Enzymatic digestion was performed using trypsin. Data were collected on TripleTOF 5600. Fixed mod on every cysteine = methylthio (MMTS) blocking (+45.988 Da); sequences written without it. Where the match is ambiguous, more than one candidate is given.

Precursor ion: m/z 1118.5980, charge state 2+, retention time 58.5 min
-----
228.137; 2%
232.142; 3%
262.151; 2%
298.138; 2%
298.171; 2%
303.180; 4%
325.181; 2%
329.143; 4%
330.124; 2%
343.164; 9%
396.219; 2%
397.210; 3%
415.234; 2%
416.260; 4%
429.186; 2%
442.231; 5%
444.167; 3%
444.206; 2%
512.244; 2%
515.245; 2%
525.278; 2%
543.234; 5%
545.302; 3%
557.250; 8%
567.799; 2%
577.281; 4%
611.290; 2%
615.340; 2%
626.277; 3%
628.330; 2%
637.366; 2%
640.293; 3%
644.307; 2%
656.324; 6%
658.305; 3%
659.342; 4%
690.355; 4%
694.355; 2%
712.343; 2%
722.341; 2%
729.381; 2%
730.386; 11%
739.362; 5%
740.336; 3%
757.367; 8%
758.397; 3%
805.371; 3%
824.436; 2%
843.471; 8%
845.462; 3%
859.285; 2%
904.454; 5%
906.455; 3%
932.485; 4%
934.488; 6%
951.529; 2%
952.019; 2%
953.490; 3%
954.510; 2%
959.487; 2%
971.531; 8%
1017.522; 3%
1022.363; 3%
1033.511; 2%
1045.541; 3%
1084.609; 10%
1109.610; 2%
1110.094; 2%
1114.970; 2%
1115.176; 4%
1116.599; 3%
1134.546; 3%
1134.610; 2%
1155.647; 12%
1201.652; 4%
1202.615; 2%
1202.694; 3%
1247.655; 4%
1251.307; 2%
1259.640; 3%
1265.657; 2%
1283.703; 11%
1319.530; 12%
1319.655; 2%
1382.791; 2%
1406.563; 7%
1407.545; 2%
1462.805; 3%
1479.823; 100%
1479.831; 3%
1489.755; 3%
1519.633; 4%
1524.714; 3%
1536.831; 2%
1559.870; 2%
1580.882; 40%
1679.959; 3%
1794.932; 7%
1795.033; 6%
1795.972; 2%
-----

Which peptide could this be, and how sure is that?
1. INDVDVTPVQALQLANEIAGR [99%]

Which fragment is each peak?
[(1580.882, "y15"), (1155.647, "y11"), (1283.703, "y12"), (730.386, "y7"), (1084.609, "y10"), (343.164, "b3"), (557.250, "b5"), (843.471, "y8"), (757.367, "b7"), (971.531, "y9"), (1794.932, "y17"), (656.324, "b6"), (442.231, "b4"), (739.362, "b7-H2O"), (659.342, "y6"), (1247.655, "b12-H2O"), (416.260, "y4"), (303.180, "y3"), (329.143, "internal-NDV"), (1479.831, "y14"), (444.167, "internal-NDVD"), (1462.805, "y14-NH3"), (953.490, "b9"), (740.336, "b7-NH3"), (545.302, "y5"), (1679.959, "y16"), (1489.755, "b14-NH3"), (232.142, "y2"), (1382.791, "y13"), (396.219, "internal-PVQA"), (954.510, "y9-NH3"), (228.137, "b2"), (628.330, "a6"), (1110.094, "parent-NH3++"), (1265.657, "b12"), (729.381, "a7"), (1134.610, "b11-H2O"), (330.124, "internal-DVD"), (637.366, "internal-PVQALQ"), (1109.610, "parent-H2O++"), (1559.870, "b15-H2O")]

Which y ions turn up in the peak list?
y2, y3, y4, y5, y6, y7, y8, y9, y10, y11, y12, y13, y14, y15, y16 and y17.